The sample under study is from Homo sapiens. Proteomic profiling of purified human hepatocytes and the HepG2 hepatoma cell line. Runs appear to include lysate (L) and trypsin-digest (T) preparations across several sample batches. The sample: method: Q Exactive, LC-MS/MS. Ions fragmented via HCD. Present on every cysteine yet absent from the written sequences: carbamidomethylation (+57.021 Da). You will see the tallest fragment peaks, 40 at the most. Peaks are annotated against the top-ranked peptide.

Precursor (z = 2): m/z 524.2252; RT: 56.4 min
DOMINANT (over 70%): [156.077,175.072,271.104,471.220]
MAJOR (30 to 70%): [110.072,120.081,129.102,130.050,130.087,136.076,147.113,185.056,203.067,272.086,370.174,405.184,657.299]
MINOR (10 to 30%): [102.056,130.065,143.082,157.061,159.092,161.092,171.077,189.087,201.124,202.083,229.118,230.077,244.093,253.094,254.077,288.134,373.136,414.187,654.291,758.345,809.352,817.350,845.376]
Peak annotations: 156.077 = y1 +H, 271.104 = y2 +D, 370.174 = y3 +V, 471.220 = y4 +T, 657.299 = y5 +W, 758.345 = y6 +T, 845.376 = y7 +S, 203.067 = b2 +DS, 253.094 = y2-H2O, 414.187 = y7-H2O^2, 185.056 = b2-H2O, 272.086 = b3-H2O, 373.136 = b4-H2O, 175.072 = a2, 161.092 = int(ST-CO), 171.077 = int(ST-H2O), 189.087 = int(ST), 201.124 = int(TV), 288.134 = int(TW), 110.072 = Imm-H, 159.092 = Imm-W
Suggested sequence: DSSTWTVDH - confident, 99%
Modifications: none
Chemical formula: C44H62N12O18
Calculated mass: 1046.4305 Da
Mass error: +5.1 ppm
Matched intensity: 65%
Protein's organism: Homo sapiens
Observed mass: 1046.436 Da